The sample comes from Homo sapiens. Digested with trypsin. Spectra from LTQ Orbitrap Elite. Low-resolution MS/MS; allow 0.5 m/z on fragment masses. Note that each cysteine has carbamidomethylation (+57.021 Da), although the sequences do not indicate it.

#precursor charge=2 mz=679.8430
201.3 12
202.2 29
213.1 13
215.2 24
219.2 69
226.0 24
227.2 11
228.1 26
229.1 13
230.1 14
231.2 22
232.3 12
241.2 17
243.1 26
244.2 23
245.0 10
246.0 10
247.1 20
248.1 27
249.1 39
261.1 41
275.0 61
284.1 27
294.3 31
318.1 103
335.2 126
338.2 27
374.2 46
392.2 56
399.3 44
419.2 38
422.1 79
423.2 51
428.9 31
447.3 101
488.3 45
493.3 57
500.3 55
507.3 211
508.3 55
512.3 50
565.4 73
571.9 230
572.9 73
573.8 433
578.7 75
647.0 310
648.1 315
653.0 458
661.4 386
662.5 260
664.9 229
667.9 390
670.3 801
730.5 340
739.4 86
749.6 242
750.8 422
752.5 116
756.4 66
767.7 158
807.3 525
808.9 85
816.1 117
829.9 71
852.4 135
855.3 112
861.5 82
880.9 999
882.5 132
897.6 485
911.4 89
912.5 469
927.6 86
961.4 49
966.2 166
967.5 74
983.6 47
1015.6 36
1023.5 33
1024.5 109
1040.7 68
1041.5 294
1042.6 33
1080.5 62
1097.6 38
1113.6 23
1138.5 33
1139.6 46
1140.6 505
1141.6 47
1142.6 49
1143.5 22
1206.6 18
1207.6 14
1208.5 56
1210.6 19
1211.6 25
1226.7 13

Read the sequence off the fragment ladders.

Precursor m/z = 679.8430, charge = 2+, neutral mass = 1357.671 Da.

The y series goes from the C-terminus, and its starting value is water plus a proton (19.018):
y 392.2: +373.2 = an unresolved gap
y 507.3: +115.1 = D
y 749.6: +242.3 = a gap that fits E + L/I, or K/Q + N (order open)
y 912.5: +162.9 = Y
y 1041.5: +129.0 = E
y 1140.6: +99.1 = V
MH+ minus the last y ion: 218.1 = a gap that fits A + F, or A + M(+15.99), or M + S (order open)

The b ladder begins at 1.007 (a proton) and is read from the N-terminus:
b2 219.2: +218.2 = a gap that fits A + F, or A + M(+15.99), or M + S (order open)
b3 318.1: +98.9 = V
b4 447.3: +129.2 = E
b6 739.4: +292.1 = a gap that fits E + Y (order open)
b7 852.4: +113.0 = L/I
b8 967.5: +115.1 = D
b9 1080.5: +113.0 = L/I
b10 1208.5: +128.0 = K/Q
Remaining mass between the last b ion and MH+ - H2O: 132.2 = an unresolved gap

Between the cleavages of b 739.4 and y 749.6, by the precursor mass: 129.3 = E

Together the steps give {218.2}VEYELDL(K/Q){132.2}, with each open stretch written as its mass. L stands for leucine or isoleucine, which have the same mass.

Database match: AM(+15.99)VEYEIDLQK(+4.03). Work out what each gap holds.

Gap 218.2 -> AM(+15.99) (218.073)
Gap 132.2 -> K(+4.03) (132.120)
Peptide mass: 1357.674 Da (calculated).

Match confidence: secure
Labelled peaks: 219.2 is b2, 261.1 is y2-H2O, 318.1 is b3, 392.2 is y3, 419.2 is a4, 447.3 is b4, 507.3 is y4, 508.3 is y4 isotope, 739.4 is b6, 749.6 is y6, 852.4 is b7, 912.5 is y7, 967.5 is b8, 1023.5 is y8-H2O, 1024.5 is y8-NH3, 1041.5 is y8, 1042.6 is y8 isotope, 1080.5 is b9, 1140.6 is y9, 1141.6 is y9 isotope, 1208.5 is b10